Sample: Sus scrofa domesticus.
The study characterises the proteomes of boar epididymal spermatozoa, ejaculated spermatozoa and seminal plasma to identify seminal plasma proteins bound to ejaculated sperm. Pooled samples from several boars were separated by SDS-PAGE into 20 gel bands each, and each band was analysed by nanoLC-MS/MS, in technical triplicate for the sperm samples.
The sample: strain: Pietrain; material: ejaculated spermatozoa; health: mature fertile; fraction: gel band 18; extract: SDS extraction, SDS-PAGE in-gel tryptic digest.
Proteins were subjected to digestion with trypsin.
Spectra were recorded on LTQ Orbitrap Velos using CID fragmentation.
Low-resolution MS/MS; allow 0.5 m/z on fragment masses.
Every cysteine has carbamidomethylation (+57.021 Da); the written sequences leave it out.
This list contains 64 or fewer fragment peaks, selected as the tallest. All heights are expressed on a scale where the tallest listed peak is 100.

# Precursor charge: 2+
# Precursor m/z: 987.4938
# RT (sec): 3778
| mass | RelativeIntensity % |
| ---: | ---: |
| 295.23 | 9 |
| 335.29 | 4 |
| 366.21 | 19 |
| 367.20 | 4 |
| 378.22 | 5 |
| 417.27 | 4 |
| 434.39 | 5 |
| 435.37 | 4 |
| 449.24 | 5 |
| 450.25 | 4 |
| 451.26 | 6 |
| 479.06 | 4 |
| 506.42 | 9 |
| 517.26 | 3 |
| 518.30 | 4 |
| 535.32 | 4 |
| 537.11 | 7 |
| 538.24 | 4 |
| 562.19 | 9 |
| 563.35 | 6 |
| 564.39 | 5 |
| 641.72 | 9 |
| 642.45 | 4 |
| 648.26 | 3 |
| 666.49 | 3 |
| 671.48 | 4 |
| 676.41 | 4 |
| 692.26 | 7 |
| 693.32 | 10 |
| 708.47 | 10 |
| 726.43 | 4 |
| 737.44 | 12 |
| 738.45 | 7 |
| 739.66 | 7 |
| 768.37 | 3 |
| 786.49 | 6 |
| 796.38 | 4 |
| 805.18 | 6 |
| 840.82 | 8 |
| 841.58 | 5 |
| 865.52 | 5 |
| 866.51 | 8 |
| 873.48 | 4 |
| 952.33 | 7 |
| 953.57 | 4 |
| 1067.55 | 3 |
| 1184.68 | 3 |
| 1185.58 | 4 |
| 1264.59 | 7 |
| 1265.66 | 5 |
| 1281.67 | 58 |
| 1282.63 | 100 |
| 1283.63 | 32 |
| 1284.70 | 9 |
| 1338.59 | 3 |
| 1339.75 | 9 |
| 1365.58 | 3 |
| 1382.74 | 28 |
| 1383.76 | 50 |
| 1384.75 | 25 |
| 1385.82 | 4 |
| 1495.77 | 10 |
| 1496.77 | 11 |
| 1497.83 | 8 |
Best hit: FFALLTPTW[Dioxidation]KAETTCR, probable, 90%
Mods: dioxidation on W9
Molecular formula: C90H136N22O26S
Precursor error: +0.7 ppm
Share of listed intensity explained: 35%
Precursor neutral mass: 1972.973 Da
Residues whose order the peaks leave open: T8-W9, E12-T14, C15-R16
Assigned peaks:
295.23,b2
335.29,y2
366.21,b3
367.20,b3 13C
451.26,a4
641.72,y10^2
648.26,y5-H2O
666.49,y5
676.41,b6-NH3
693.32,b6
737.44,y6
738.45,y6 13C
865.52,y7
873.48,b8-H2O
1184.68,y9
1264.59,y10-NH3
1265.66,y10-NH3 13C
1281.67,y10
1365.58,y11-NH3
1382.74,y11
1495.77,y12
1496.77,y12 13C